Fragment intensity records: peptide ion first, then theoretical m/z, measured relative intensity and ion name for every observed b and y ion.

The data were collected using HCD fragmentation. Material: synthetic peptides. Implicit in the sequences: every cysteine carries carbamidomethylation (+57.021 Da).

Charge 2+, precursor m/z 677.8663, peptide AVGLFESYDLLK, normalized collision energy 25
BEGIN PEAKS
(147.113;9) y1
(171.113;40) b2
(228.134;43) b3
(260.197;11) y2
(341.218;27) b4
(373.281;7) y3
(488.287;6) b5
(488.308;2) y4
(507.761;13) y8 2+
(564.303;3) y9 2+
(592.814;5) y10 2+
(617.329;5) b6
(642.348;5) y11 2+
(651.371;10) y5
(704.361;2) b7
(738.403;28) y6
(867.446;46) y7
(982.452;2) b9
(1014.514;100) y8
(1095.536;2) b10
(1127.598;8) y9
(1184.620;66) y10
(1208.620;2) b11
END PEAKS

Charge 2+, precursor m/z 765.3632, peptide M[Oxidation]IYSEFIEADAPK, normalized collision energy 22
BEGIN PEAKS
(147.113;1) y1
(244.166;11) y2
(261.127;51) b2
(315.203;9) y3
(424.190;34) b3
(430.230;5) y4
(501.267;9) y5
(511.222;6) b4
(630.309;19) y6
(635.304;3) y11 2+
(640.265;7) b5
(743.393;12) y7
(787.333;7) b6
(890.462;29) y8
(900.417;5) b7
(1019.504;19) y9
(1029.460;3) b8
(1106.536;55) y10
(1215.524;5) b10
(1269.600;100) y11
(1286.561;5) b11
(1382.684;3) y12
END PEAKS

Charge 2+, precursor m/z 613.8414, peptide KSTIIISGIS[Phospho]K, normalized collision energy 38
BEGIN PEAKS
(147.113;37) y1
(216.134;86) b2
(314.111;6) y2
(317.182;14) b3
(430.266;20) b4
(543.350;23) b5
(571.249;9) y5
(656.434;9) b6
(800.488;9) b8
(913.572;100) b9
END PEAKS

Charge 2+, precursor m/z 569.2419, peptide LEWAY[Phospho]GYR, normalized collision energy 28
BEGIN PEAKS
(175.119;4) y1
(243.134;28) b2
(338.182;2) y2
(355.139;7) y5 2+
(395.204;10) y3
(429.213;4) b3
(448.179;38) y6 2+
(500.250;3) b4
(638.233;31) y4
(709.271;57) y5
(895.350;100) y6
(1024.392;9) y7
END PEAKS

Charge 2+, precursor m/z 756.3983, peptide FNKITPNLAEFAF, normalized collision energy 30
BEGIN PEAKS
(166.086;76) y1
(237.123;79) y2
(262.119;24) b2
(351.203;3) b6 2+
(384.192;18) y3
(390.214;30) b3
(408.224;13) b7 2+
(464.766;50) b8 2+
(500.285;48) b9 2+
(503.298;46) b4
(513.234;5) y4
(564.806;58) b10 2+
(584.271;4) y5
(604.345;100) b5
(638.340;14) b11 2+
(673.859;10) b12 2+
(697.356;4) y6
(701.398;2) b6
(815.441;27) b7
(908.451;29) y8
(928.525;26) b8
(999.562;27) b9
(1009.499;5) y9
(1128.605;88) b10
(1250.678;4) y11
(1275.673;18) b11
(1346.710;5) b12
(1364.721;2) y12
END PEAKS

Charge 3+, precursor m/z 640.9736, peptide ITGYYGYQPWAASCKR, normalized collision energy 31
BEGIN PEAKS
(175.119;5) y1
(215.139;22) b2
(272.160;1) b3
(488.245;19) y8 2+
(550.277;8) y4
(621.314;13) y5
(633.806;2) y10 2+
(662.317;15) y11 2+
(692.351;17) y6
(743.848;22) y12 2+
(825.380;7) y13 2+
(853.891;24) y14 2+
(878.430;8) y7
(904.415;15) y15 2+
(975.483;100) y8
(1103.542;10) y9
(1266.605;4) y10
(1323.626;5) y11
END PEAKS

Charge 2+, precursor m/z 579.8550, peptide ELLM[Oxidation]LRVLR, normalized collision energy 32
BEGIN PEAKS
(175.119;100) y1
(243.134;26) b2
(288.203;9) y2
(328.732;7) y5 2+
(356.218;6) b3
(387.271;15) y3
(458.792;5) y7 2+
(503.253;3) b4
(515.334;33) y8 2+
(656.457;4) y5
(772.439;4) b6
(871.507;6) b7
(984.591;17) b8
END PEAKS

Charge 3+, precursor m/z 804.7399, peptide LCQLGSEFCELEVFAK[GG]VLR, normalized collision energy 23
BEGIN PEAKS
(175.119;21) y1
(274.122;65) b2
(288.203;7) y2
(387.271;11) y3
(402.181;39) b3
(424.261;7) y6 2+
(515.265;36) b4
(572.286;6) b5
(629.409;13) y4
(700.446;24) y5
(739.395;10) y11 2+
(788.361;6) b7
(812.929;7) y12 2+
(847.515;39) y6
(877.451;5) y13 2+
(920.967;19) y14 2+
(946.583;17) y7
(949.477;100) y15 2+
(1006.019;49) y16 2+
(1063.008;6) b17 2+
(1070.049;87) y17 2+
(1075.626;14) y8
(1188.710;6) y9
(1224.502;11) b10
(1466.629;6) b12
END PEAKS

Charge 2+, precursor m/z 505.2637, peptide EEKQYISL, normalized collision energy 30
BEGIN PEAKS
(132.102;35) y1
(219.134;100) y2
(259.092;3) b2
(332.218;2) y3
(387.187;4) b3
(515.246;5) b4
(678.309;18) b5
(751.435;7) y6
(791.393;10) b6
(878.425;3) b7
END PEAKS

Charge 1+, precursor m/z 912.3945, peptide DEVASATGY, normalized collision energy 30
BEGIN PEAKS
(182.081;11) y1
(239.103;14) y2
(245.077;96) b2
(340.150;26) y3
(344.145;100) b3
(411.187;5) y4
(415.182;44) b4
(498.219;8) y5
(502.214;16) b5
(569.257;5) y6
(573.251;8) b6
(674.299;8) b7
END PEAKS